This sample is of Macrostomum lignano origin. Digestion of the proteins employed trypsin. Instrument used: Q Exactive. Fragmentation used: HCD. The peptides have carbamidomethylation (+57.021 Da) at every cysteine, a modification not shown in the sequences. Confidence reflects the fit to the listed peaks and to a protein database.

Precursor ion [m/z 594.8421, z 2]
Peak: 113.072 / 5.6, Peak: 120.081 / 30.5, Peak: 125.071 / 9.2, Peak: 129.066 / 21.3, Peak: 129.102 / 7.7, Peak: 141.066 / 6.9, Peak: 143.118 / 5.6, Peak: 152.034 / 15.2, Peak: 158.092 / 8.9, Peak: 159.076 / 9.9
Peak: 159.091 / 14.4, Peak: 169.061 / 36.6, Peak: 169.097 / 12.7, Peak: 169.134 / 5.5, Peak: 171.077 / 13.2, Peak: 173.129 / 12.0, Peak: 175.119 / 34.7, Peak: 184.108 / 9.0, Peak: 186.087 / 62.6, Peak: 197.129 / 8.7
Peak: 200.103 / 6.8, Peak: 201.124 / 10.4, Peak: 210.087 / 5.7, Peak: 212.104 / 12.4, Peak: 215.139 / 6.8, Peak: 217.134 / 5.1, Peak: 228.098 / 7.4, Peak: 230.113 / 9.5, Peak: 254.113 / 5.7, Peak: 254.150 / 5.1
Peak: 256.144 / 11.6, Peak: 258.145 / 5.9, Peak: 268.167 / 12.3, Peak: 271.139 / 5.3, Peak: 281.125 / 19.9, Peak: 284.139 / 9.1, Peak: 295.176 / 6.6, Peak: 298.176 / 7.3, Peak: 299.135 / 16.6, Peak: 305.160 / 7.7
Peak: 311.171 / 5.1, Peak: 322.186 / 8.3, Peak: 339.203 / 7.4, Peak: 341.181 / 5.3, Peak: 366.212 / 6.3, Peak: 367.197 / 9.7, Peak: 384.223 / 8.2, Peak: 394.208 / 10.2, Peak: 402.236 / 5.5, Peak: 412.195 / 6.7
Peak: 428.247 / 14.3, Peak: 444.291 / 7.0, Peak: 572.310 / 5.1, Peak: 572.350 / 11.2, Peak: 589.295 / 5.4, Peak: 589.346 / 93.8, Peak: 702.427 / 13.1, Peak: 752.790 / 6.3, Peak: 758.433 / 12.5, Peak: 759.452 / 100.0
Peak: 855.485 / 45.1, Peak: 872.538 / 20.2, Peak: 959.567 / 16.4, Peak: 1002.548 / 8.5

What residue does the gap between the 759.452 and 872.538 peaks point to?
The gap is 113.086, which matches leucine or isoleucine (L/I), residue mass 113.084.

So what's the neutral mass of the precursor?
Multiplying (m/z − 1.00728) by 2 gives a neutral mass of 1187.670 Da.

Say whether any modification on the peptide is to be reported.
No, none.

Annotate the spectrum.
175.119 is y1 +R | 322.186 is y2 +F | 589.346 is y5 +PAV | 702.427 is y6 +L | 759.452 is y7 +G | 872.538 is y8 +L | 959.567 is y9 +S | 129.066 is b2 +AG | 230.113 is b3 +T | 158.092 is y1-NH3 | 305.160 is y2-NH3 | 212.104 is b3-H2O | 299.135 is b4-H2O | 141.066 is internal-GT-H2O | 159.076 is internal-GT | 169.097 is internal-PA | 173.129 is internal-SL-CO | 201.124 is internal-SL | 258.145 is internal-SLG | 268.167 is internal-GLP | 339.203 is internal-GLPA | 120.081 is Imm-F

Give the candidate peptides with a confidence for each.
AGTSLGLPAVFR
Match confidence: 0.99

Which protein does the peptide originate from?
Large ribosomal subunit protein uL4 C-terminal domain-containing protein (BOX15_Mlig026115g3, A0A267FS98), residues 23 to 34 (shared; other genes: 3).

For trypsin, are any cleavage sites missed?
No site was missed.

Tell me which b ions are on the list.
b2 and b3.

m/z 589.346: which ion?
The m/z 589.346 peak is y5, meaning the last 5 residues (PAVFR), charge 1+.